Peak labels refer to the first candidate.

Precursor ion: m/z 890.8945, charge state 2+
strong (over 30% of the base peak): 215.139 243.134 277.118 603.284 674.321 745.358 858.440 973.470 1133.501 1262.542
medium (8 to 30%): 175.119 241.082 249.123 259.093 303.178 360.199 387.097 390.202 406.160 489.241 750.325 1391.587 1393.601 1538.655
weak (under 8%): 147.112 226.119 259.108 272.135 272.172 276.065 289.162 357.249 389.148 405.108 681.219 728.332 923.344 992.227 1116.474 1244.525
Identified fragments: y1+ at 175.119, a2+ at 215.139, int. EE-H2O at 241.082, b2+ at 243.134, int. EF-CO at 249.123, int. EE at 259.093, int. EF-H2O at 259.108, y2-NH3+ at 272.135, int. C(+57.02)D at 276.065, int. EF at 277.118, y2+ at 289.162, y3+ at 360.199, int. EC(+57.02)D-H2O at 387.097, int. C(+57.02)DI at 389.148, b3+ at 390.202, int. EC(+57.02)D at 405.108, int. EFE at 406.160, y4+ at 489.241, y5+ at 603.284, y6+ at 674.321, y7-NH3+ at 728.332, y7+ at 745.358, y8+ at 858.440, b7+ at 923.344, y9+ at 973.470, y10-NH3+ at 1116.474, y10+ at 1133.501, y11-H2O+ at 1244.525, y11+ at 1262.542, y12+ at 1391.587, y13+ at 1538.655
Candidates:
1. IEFEEC(+57.02)DIAANEANR, probability 99%
Protein: SH3 domain-binding glutamic acid-rich-like protein (A0A8C4HU80)
Observed mass: 1779.774 Da
Order taken from the database: I1-E2

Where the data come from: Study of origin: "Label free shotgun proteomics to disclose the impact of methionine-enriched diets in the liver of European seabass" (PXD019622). Taxonomy: Dicentrarchus labrax. Conditions of this sample: material: liver; time: 85 days of feeding. For digestion, trypsin was used. The instrument used was Q Exactive.